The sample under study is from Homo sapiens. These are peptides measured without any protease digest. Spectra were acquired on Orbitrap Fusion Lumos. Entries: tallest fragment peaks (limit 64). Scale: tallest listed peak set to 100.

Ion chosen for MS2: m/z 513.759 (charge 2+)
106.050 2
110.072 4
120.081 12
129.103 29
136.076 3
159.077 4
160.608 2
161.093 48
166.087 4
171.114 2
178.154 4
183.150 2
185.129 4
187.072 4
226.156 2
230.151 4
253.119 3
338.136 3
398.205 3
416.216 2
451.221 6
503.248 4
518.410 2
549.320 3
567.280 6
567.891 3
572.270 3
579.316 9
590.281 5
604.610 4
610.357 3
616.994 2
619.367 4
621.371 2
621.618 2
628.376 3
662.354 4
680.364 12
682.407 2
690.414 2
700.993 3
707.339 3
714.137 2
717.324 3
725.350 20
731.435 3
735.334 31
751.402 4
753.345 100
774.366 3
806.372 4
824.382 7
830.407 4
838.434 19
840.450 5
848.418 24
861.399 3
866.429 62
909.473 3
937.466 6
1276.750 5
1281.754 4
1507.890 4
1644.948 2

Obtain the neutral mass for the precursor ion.
1025.503 Da, i.e. (m/z − 1.00728) × 2.

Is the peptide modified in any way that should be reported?
The answer is no.

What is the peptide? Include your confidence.
GETKSSYIAA
How sure: confident, 99%

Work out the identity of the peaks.
y2 161.093; y8 840.450; b2 187.072; b4 416.216; b5 503.248; b6 590.281; b7 753.345; b8 866.429; b9 937.466; b4-H2O 398.205; b6-H2O 572.270; b7-H2O 735.334; b8-H2O 848.418; a2 159.077; a7 725.350; a8 838.434; a9 909.473; int. IA 185.129; int. TK 230.151; int. SSY 338.136; int. SSYI 451.221; imm. Y 136.076

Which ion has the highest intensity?
The ion observed at m/z 753.345 is b7. It represents the first 7 residues (GETKSSY), charge 1+.

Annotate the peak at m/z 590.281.
The peak at m/z 590.281 is b6: the first 6 residues (GETKSS), charge 1+.

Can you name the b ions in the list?
b2, b4, b5, b6, b7, b8 and b9.